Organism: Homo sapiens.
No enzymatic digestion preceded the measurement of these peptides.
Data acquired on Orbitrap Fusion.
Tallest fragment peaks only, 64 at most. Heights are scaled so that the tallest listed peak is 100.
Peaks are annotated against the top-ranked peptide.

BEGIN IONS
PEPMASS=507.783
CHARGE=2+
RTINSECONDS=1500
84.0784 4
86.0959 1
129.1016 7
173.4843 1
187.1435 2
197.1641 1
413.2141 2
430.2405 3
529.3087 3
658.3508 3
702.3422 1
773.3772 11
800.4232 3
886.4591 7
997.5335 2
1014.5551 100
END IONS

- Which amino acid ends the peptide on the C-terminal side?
  Alanine, written A.

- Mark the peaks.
  430.2405: y4, 529.3087: y5 +V, 658.3508: y6 +E, 773.3772: y7 +D, 886.4591: y8 +I, 413.2141: y4-NH3, 1014.5551: precursor, 86.0959: L/I immonium

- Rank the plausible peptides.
  KIDEVPSRA
P(correct): 99%

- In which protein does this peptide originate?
  Coiled-coil domain-containing protein 93 (CCDC93, Q567U6), residues 484 to 492.

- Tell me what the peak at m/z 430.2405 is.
  m/z 430.2405 is y4: the last 4 residues (PSRA), charge 1+.

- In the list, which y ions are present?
  y4, y5, y6, y7 and y8.